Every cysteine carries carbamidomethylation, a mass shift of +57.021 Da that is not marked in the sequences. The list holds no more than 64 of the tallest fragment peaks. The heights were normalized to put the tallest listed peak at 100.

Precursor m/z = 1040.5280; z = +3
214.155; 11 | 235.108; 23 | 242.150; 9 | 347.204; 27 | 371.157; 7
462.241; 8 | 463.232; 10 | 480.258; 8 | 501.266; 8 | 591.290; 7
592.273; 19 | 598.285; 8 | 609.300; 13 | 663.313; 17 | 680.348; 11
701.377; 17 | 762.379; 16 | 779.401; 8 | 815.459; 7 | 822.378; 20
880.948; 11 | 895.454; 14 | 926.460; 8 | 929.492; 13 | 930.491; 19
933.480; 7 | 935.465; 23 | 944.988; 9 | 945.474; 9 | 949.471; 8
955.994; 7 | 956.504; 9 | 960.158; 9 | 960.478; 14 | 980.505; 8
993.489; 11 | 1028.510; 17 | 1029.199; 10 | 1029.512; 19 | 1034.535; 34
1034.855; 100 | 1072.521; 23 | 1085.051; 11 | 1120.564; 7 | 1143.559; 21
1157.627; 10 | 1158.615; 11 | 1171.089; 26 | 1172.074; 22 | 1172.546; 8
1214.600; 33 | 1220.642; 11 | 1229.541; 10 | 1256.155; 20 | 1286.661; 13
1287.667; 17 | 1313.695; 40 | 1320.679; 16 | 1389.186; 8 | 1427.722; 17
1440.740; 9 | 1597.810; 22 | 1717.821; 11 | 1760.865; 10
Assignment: QLTHEAVTALASHYGLNVAAHLTCVDATR
Est. probability: 0.99
Modifications: only the fixed ones
Chemical formula: C134H215N41O43S
Monoisotopic mass: 3118.5618 Da
Share of listed intensity explained: 66%
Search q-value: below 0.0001
Species: Paracoccus denitrificans
Measured neutral mass: 3118.562 Da
Interpreted peaks: 1034.855 precursor-NH3+++, 1034.535 precursor-H2O+++, 1214.600 y11+, 347.204 y3+, 1171.089 y22++, 1072.521 y9+, 935.465 y8+, 1597.810 y15+, 1143.559 y10+, 822.378 y7+, 1256.155 y24++, 592.273 b5-NH3+, 663.313 b6-NH3+, 1028.510 y19++, 1427.722 y13+, 762.379 b7-NH3+, 1320.679 y25++, 895.454 b17-NH3++, 609.300 b5+, 214.155 a2+, 1220.642 y23++, 880.948 y16++, 680.348 b6+, 1085.051 y20++, 1760.865 y16+, 463.232 b4-NH3+, 242.150 b2+, 944.988 b18-NH3++, 462.241 b4-H2O+, 779.401 b7+, 1389.186 y26++, 480.258 b4+, 926.460 y26+++, 980.505 b19-NH3++, 949.471 y17++, 1120.564 y21++, 591.290 b5-H2O+, 933.480 b9-H2O+

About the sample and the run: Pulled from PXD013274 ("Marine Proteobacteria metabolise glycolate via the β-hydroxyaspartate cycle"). organism=Paracoccus denitrificans PD1222. Sample details: strain: PD1222; material: cells; time: mid-exponential phase; extract: SDS lysate, tryptic peptides (SP3). Protein digestion was performed with trypsin. For these measurements the instrument was Q Exactive.